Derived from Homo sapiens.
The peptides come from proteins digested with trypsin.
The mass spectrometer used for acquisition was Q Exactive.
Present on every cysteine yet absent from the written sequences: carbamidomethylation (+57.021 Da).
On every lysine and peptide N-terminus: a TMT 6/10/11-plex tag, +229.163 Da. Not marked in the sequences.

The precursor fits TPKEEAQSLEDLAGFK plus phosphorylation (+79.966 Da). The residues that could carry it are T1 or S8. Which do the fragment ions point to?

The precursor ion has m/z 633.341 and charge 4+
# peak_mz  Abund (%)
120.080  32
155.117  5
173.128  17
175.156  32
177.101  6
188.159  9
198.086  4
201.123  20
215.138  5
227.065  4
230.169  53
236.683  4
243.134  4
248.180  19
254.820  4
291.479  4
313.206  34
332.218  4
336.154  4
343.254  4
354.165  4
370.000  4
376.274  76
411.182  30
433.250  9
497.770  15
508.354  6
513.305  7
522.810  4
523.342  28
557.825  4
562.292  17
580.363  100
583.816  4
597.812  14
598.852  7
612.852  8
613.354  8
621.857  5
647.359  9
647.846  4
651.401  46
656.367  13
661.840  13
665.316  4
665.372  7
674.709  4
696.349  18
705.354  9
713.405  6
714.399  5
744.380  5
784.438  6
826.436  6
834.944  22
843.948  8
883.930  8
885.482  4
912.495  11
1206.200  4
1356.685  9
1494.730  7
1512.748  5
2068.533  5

The modification resides on T1; written in full, T[Phospho]PKEEAQSLEDLAGFK. When tested against b1 at 411.182, b4++ at 497.770 and b5++ at 562.292, the placement at T1 holds and the placement at S8 does not.

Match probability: 0.99
Labelled peaks:
376.274 y1
523.342 y2
580.363 y3
651.401 y4
411.182 b1
433.250 b3++
497.770 b4++
562.292 b5++
597.812 b6++
661.840 b7++
705.354 b8++
883.930 b11++
513.305 b5-H3PO4++
612.852 b7-H3PO4++
656.367 b8-H3PO4++
696.349 b8-H2O++
834.944 b11-H3PO4++
173.128 internal SL-CO
201.123 internal SL
215.138 internal LE-CO
243.134 internal LE
713.405 internal PKEE
784.438 internal PKEEA
912.495 internal PKEEAQ
120.080 imm F
230.169 whole tag
613.354 b7-H3PO4++ 13C